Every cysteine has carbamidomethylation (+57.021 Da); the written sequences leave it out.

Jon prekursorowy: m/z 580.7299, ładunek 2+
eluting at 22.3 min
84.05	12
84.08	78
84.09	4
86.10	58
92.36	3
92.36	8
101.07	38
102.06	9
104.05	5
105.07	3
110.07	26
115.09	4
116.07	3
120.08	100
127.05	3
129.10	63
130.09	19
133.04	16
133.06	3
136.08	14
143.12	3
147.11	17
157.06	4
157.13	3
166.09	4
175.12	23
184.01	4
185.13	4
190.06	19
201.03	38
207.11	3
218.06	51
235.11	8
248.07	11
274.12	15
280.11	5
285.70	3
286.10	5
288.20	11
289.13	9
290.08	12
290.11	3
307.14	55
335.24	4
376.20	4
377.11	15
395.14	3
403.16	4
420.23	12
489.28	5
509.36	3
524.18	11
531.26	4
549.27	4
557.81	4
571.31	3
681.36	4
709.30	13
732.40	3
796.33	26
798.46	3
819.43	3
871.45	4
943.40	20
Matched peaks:
mz,ion
120.08,immonium F
84.08,immonium K-NH3
129.10,y1-H2O
86.10,immonium L/I
307.14,y2
218.06,b2
796.33,y6
943.40,y7
130.09,y1-NH3
190.06,a2
147.11,y1
133.04,immonium C(cam)
274.12,internal-IC
377.11,internal-SCE
709.30,y5
290.08,internal-CE
420.23,y3
84.05,immonium E-H2O
524.18,internal-FSCE
248.07,internal-SC
102.06,immonium E
289.13,y2-H2O
235.11,internal-FS
403.16,internal-CEI
531.26,y4-H2O
549.27,y4
290.11,y2-NH3
207.11,internal-FS-CO
395.14,internal-CFS
Leading candidate: GCFSCEICK (confidence 99%)
Modifications: only the fixed ones
Monoisotopic mass: 1159.4460 Da
Mass error: -0.7 ppm
Intensity explained: 72%
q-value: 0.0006

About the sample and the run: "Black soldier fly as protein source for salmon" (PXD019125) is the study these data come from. The sample originates from Salmo salar. The sample: material: skin mucus; time: 7 weeks of feeding. The protease here was trypsin. Acquisition: HCD on Q Exactive.